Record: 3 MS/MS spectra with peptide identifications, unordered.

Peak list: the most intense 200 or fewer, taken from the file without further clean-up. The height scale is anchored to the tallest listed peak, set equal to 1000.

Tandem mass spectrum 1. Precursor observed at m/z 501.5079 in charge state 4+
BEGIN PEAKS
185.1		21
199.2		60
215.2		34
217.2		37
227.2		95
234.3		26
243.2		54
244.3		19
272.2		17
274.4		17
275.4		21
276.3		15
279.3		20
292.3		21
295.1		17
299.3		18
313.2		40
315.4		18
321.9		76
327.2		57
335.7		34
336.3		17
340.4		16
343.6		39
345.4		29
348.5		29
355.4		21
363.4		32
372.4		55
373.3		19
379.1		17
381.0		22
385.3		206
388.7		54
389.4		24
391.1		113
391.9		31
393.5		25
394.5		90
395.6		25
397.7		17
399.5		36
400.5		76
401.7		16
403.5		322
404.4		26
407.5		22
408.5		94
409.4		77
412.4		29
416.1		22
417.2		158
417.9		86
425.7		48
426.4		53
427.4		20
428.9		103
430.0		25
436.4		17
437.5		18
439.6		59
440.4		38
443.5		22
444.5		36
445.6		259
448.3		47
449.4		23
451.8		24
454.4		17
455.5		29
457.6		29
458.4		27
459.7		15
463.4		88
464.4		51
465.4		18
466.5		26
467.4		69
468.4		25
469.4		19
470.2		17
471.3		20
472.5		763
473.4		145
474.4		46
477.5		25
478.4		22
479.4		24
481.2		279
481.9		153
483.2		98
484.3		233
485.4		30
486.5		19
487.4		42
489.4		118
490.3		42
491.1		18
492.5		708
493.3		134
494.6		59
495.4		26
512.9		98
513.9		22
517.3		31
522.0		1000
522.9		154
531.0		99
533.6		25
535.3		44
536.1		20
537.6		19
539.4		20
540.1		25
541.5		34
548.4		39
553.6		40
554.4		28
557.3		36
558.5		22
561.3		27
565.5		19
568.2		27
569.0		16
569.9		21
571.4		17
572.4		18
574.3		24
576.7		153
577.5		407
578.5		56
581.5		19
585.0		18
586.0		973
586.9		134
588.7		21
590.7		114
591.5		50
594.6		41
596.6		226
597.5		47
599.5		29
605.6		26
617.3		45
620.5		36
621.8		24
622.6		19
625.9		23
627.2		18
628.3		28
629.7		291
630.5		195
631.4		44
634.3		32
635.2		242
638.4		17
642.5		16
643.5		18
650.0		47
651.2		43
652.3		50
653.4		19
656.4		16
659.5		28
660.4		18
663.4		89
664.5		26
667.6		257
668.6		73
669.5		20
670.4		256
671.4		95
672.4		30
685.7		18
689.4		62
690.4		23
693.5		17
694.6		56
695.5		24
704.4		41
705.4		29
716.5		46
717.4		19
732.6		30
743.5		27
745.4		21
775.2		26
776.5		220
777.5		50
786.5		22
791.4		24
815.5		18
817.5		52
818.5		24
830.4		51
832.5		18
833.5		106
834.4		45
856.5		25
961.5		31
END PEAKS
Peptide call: TDKPDLYQVSISDEHKK (99%)
Fragment assignments:
428.9  y7++
472.5  y8++
522.0  y9++
586.0  y10++
391.1  y10+++
667.6  y11++
445.6  y11+++
483.2  y12+++
596.6  y15+++
217.2  b2
557.3  b5
670.4  b6
833.5  b7
417.2  b7++
961.5  b8
481.2  b8++
531.0  b9++
512.9  y9-H2O++
671.4  b6 13C
834.4  b7 13C

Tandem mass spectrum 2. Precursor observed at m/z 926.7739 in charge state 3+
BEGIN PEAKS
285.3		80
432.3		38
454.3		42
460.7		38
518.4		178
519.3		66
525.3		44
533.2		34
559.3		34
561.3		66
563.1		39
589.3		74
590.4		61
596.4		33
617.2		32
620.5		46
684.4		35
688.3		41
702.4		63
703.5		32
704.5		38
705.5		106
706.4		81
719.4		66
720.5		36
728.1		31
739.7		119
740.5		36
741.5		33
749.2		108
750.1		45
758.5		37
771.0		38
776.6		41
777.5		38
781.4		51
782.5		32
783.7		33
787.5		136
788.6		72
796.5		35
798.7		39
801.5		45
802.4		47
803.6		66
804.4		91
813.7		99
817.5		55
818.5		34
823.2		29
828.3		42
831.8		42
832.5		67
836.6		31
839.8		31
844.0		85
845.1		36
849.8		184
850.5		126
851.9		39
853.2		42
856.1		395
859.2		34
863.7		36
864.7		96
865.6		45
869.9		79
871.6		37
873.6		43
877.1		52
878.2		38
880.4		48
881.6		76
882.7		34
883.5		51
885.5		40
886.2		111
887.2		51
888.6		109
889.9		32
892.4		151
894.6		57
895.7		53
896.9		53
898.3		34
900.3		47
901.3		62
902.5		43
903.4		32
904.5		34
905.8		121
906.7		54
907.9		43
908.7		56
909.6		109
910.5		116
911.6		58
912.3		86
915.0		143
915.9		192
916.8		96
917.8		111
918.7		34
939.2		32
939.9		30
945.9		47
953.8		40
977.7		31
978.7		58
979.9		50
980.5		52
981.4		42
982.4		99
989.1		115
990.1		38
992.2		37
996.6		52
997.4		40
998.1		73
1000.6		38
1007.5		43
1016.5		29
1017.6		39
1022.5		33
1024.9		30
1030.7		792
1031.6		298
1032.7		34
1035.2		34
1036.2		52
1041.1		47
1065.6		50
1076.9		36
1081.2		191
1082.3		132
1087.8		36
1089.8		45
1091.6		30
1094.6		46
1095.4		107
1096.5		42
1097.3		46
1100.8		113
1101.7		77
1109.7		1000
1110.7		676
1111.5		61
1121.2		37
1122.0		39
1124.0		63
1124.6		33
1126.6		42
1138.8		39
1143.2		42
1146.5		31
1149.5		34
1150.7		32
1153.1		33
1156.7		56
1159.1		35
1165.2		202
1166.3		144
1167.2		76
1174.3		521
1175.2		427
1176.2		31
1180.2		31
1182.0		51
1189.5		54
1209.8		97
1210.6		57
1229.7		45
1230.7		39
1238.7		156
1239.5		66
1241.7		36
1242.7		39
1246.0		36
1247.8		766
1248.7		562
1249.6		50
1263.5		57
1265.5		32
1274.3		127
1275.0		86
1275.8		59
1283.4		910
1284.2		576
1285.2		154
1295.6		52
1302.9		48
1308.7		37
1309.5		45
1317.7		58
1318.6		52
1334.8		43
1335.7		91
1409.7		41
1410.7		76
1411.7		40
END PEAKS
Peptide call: NVAFEGTPNLEGFYDFNSKDETKR (99%)
Fragment assignments:
1124.6  y9
982.4  y16++
1030.7  y17++
1081.2  y18++
1109.7  y19++
1174.3  y20++
1247.8  y21++
1283.4  y22++
856.1  y22+++
561.3  b5
719.4  b7
1165.2  y20-H2O++
1274.3  y22-H2O++
912.3  b9-H2O
892.4  b16-H2O++
1238.7  b22++ or y21-H2O++
720.5  b7 13C

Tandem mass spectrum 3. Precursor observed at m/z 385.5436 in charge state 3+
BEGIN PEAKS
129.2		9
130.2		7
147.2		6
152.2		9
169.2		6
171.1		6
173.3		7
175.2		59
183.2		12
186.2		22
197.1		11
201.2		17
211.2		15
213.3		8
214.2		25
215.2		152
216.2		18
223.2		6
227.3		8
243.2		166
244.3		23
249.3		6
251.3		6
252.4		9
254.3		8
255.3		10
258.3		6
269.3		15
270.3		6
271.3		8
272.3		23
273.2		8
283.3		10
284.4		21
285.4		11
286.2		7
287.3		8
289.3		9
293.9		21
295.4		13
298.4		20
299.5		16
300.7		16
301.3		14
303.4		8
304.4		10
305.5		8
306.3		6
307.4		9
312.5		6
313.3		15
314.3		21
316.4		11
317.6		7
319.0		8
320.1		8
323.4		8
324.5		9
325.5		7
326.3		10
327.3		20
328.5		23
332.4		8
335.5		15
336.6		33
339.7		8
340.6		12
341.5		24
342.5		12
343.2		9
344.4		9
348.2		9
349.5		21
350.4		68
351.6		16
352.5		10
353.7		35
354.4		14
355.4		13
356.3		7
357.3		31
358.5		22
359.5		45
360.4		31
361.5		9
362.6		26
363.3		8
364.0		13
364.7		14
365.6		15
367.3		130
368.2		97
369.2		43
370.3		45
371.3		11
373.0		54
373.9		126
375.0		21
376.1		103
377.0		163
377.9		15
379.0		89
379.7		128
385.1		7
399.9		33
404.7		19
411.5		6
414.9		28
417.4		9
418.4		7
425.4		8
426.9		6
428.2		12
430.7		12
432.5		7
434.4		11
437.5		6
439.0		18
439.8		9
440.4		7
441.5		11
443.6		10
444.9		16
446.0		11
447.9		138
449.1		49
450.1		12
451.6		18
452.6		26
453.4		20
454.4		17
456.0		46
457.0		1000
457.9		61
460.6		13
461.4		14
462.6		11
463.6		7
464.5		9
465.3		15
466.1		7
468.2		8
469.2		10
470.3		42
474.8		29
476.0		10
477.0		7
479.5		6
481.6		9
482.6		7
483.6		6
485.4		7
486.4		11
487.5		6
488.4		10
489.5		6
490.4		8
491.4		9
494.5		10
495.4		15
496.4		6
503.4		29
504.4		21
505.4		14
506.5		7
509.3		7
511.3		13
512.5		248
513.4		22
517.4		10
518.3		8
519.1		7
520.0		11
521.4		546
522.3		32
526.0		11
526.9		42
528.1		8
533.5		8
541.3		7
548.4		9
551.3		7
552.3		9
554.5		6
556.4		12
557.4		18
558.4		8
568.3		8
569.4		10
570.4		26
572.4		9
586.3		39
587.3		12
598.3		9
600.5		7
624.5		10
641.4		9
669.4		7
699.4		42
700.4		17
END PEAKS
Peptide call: LENVLHTNSK (99%)
Fragment assignments:
586.3  y5
699.4  y6
457.0  y8++
521.4  y9++
243.2  b2
357.3  b3
447.9  y8-H2O++
512.5  y9-H2O++
215.2  a2
379.7  prec-H2O+++
587.3  y5 13C
700.4  y6 13C

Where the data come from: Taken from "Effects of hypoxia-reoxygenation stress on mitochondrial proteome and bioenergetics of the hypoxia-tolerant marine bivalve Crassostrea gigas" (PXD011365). Sample origin: Magallana gigas. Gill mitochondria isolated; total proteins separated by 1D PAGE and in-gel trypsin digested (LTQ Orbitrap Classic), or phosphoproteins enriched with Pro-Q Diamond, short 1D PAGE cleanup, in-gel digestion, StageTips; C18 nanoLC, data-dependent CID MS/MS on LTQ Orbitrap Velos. The protein sample was treated with trypsin for digestion. Fragment masses are of low resolution, good to about 0.5 m/z.